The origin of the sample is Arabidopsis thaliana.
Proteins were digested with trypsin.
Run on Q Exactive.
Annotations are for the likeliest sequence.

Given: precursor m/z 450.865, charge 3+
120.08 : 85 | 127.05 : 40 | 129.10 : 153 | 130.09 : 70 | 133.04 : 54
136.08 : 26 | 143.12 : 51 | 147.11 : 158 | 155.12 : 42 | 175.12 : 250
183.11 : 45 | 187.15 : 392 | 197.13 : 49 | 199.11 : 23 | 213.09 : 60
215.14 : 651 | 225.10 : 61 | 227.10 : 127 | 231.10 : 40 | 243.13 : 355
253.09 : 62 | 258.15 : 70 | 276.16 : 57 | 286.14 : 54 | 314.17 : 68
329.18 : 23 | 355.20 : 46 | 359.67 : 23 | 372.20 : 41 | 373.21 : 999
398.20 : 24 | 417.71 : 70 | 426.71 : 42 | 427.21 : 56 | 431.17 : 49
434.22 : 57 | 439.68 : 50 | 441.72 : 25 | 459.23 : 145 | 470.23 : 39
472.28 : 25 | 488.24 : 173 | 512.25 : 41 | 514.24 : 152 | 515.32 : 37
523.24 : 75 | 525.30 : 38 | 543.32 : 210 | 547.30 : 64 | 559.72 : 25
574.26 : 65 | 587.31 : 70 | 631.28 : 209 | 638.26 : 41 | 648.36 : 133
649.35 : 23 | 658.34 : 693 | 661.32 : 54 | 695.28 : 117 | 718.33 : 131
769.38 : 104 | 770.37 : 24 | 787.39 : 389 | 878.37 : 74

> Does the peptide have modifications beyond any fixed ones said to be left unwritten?
Yes, this peptide has carbamidomethylation on C5.

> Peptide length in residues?
Residue count: 11.

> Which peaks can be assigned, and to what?
* 175.12 = y1+ +R
* 427.21 = y3+ +HD
* 514.24 = y4+ +S
* 718.33 = y6+ +GF
* 359.67 = y6++
* 878.37 = y7+ +C(cam)
* 439.68 = y7++
* 215.14 = b2+ +TL
* 431.17 = y7-NH3++
* 559.72 = y9-H2O++
* 197.13 = b2-H2O+
* 187.15 = a2+
* 120.08 = Imm-F
* 133.04 = Imm-C(cam)

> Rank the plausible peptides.
TLEEC(cam)GFSHDR
Reliability: 99%
Runners-up: none in contention

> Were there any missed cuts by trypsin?
No missed sites.

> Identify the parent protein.
Serine decarboxylase (SDC, Q9MA74), residues 266 to 276.

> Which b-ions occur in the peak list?
b2.

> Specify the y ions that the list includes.
y1, y3, y4, y6 and y7.